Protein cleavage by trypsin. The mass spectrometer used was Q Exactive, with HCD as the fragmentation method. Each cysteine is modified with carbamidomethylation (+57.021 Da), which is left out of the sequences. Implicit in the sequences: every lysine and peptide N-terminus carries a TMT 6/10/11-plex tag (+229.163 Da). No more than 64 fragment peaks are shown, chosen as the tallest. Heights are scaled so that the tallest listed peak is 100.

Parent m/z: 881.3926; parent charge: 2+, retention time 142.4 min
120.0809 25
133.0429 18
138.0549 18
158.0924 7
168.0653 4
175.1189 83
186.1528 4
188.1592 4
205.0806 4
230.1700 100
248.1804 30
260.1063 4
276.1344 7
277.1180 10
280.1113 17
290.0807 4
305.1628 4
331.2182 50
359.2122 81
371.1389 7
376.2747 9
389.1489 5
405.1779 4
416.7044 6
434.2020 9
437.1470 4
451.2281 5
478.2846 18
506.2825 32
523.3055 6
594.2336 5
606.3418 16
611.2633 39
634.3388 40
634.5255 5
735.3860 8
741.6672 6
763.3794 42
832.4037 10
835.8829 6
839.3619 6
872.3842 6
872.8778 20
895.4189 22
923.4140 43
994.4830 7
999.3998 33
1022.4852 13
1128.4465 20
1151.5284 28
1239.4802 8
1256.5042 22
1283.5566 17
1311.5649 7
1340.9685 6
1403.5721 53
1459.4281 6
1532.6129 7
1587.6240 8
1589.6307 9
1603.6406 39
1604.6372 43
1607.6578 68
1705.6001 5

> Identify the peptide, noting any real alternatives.
#1 EFQECVECFER | near certain, 99%

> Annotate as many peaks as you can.
230.1700 [intact tag] | 175.1189 [y(1)] | 359.2122 [b(1)] | 1403.5721 [y(10)] | 331.2182 [a(1)] | 923.4140 [b(5)] | 763.3794 [b(4)] | 634.3388 [b(3)] | 611.2633 [y(4)] | 999.3998 [y(7)] | 506.2825 [b(2)] | 1151.5284 [b(7)] | 120.0809 [F immonium] | 895.4189 [a(5)] | 1256.5042 [y(9)] | 1128.4465 [y(8)] | 872.8778 [p-NH3++] | 133.0429 [C(cam) immonium] | 478.2846 [a(2)] | 1283.5566 [a(8)] | 606.3418 [a(3)] | 1022.4852 [b(6)] | 277.1180 [internal FE] | 434.2020 [y(3)-NH3] | 1239.4802 [y(9)-NH3] | 735.3860 [a(4)] | 158.0924 [y(1)-NH3] | 276.1344 [internal FQ] | 1311.5649 [b(8)] | 371.1389 [internal ECV-H2O] | 994.4830 [a(6)] | 872.3842 [p-H2O++] | 839.3619 [y(6)] | 594.2336 [y(4)-NH3] | 451.2281 [y(3)] | 389.1489 [internal ECV] | 437.1470 [internal ECF] | 405.1779 [internal FQE] | 260.1063 [internal CV] | 290.0807 [internal EC]